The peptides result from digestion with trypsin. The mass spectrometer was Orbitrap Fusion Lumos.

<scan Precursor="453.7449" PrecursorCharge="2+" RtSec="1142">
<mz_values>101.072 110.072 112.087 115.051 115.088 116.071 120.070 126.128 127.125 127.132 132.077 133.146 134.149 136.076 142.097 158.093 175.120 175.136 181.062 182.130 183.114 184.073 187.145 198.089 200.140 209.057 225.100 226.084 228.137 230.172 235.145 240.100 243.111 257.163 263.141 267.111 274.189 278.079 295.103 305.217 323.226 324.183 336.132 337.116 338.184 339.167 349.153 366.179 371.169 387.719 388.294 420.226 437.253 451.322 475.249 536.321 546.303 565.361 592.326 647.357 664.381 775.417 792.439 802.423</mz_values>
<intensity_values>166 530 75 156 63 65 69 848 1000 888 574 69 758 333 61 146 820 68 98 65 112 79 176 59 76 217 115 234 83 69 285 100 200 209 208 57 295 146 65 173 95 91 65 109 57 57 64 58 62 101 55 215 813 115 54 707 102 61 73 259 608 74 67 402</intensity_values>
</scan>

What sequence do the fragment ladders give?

The precursor at m/z 453.7449, charge 2+, has a neutral mass of 905.475 Da.

The y series is read from the C-terminus and starts from water plus a proton (19.018):
y1 175.120: +156.102 = R
y2 274.189: +99.069 = V
y3 437.253: +163.064 = Y
y4 536.321: +99.068 = V
y5 664.381: +128.060 = Q
y6 792.439: +128.058 = Q
Interval from the last y ion to the full peptide (MH+): 114.04 = N

b series | from N-terminus | start H+ (1.007):
b2 243.111: +242.104 = a mass that would fit N + Q
b3 371.169: +128.058 = Q

Match: NQQVYVR, calculated mass 905.472 Da.

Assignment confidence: very high
Fragment assignments:
ion	m/z
y1	175.120
y3	437.253
y4	536.321
y5	664.381
Y immonium	136.076
y2	274.189
y5-NH3	647.357
b2-NH3	226.084
y3-NH3	420.226
y2-NH3	257.163
b2	243.111
Q immonium	101.072
y1-NH3	158.093
b2-H2O	225.100
y5-NH3^2	324.183
R-NH3 immonium	112.087
y6-NH3	775.417
y6	792.439
b3	371.169